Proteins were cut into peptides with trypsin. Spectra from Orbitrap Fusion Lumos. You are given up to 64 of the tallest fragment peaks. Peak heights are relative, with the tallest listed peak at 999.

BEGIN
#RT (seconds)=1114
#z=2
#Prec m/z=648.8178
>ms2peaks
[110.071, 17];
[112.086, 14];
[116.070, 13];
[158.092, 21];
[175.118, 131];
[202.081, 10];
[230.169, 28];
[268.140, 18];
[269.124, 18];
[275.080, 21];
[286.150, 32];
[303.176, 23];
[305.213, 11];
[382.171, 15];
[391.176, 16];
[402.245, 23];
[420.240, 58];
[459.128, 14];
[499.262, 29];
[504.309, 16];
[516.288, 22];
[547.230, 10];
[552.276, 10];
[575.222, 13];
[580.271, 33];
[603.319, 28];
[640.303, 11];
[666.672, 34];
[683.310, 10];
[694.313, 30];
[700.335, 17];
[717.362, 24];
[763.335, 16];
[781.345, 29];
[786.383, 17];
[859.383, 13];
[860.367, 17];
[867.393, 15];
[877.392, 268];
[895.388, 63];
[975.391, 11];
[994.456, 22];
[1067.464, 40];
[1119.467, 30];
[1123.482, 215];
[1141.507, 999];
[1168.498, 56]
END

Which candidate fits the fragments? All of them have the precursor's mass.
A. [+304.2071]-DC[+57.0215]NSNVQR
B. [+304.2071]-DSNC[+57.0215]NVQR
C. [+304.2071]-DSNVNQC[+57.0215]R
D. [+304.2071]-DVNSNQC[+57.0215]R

Option A.

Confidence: 99%
Peak identities: 112.086 -> imm(R-NH3) | 158.092 -> y1-NH3 | 175.118 -> y1 | 286.150 -> y2-NH3 | 303.176 -> y2 | 305.213 -> cleaved tag | 402.245 -> y3 | 420.240 -> b1 | 499.262 -> y4-NH3 | 516.288 -> y4 | 552.276 -> a2 | 580.271 -> b2 | 603.319 -> y5 | 640.303 -> parent-NH3++ | 694.313 -> b3 | 700.335 -> y6-NH3 | 717.362 -> y6 | 763.335 -> b4-H2O | 781.345 -> b4 | 859.383 -> y7-H2O | 860.367 -> y7-NH3 | 867.393 -> a5 | 877.392 -> y7 | 895.388 -> b5 | 994.456 -> b6